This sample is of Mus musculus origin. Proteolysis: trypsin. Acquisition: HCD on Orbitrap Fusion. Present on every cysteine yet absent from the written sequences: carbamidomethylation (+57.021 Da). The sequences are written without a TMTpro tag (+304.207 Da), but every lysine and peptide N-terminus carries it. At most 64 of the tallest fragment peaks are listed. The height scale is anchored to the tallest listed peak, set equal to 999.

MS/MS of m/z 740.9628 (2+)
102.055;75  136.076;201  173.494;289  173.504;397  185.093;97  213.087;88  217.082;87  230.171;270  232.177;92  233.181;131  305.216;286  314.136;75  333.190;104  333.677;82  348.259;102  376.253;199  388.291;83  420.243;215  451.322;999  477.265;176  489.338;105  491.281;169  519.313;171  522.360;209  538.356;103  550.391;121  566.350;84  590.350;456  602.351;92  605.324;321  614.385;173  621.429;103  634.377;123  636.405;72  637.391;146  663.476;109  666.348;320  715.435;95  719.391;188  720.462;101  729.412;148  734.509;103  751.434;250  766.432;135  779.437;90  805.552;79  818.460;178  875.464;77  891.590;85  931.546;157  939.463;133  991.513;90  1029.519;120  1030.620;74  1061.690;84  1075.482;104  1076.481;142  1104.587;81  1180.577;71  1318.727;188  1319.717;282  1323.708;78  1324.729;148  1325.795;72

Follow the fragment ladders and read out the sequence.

The precursor at m/z 740.9628 with charge 2+ has a neutral mass of 1479.911 Da.

y ladder (C-terminus first), start = water + proton (19.018):
y1 451.322: +432.304 = K(+304.21)
y2 550.391: +99.069 = V
y3 663.476: +113.085 = L/I
y5 891.590: +228.114 = a gap, perhaps D + L/I, or E + V
y7 1061.690: +170.100 = a gap, perhaps A + V, or G + L/I
Intact peptide (MH+) less the final y ion: 419.23 = D with the terminal +304.21

Starting from a proton (1.007), the b series reads from the N-terminus:
b1 420.243: +419.236 = D with the terminal +304.21
b2 491.281: +71.038 = A
b3 590.350: +99.069 = V
b4 719.391: +129.041 = E
b5 818.460: +99.069 = V
b6 931.546: +113.086 = L/I
b7 1030.620: +99.074 = V
Last b -> MH+ - H2O (whole peptide): 432.29 = K(+304.21)

Record: peptide DAVEVLVK, matched; mass 1479.916 Da, calculated. The masses do not tell L from I, so that choice is not read from the ladders.

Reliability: almost certain
Marked peaks:
102.055 → E immonium
305.216 → tag ion
420.243 → b1
451.322 → y1
491.281 → b2
550.391 → y2
590.350 → b3
663.476 → y3
719.391 → b4
818.460 → b5
891.590 → y5
931.546 → b6
1030.620 → b7
1061.690 → y7
Probably mixed in: DVM(+15.99)ICPDTSLEDAK, charge 3, m/z 740.05; its peaks: b2 519.313, y2 522.360, y3 637.391, b3 666.348, y4 766.432, b4 779.437, b5 939.463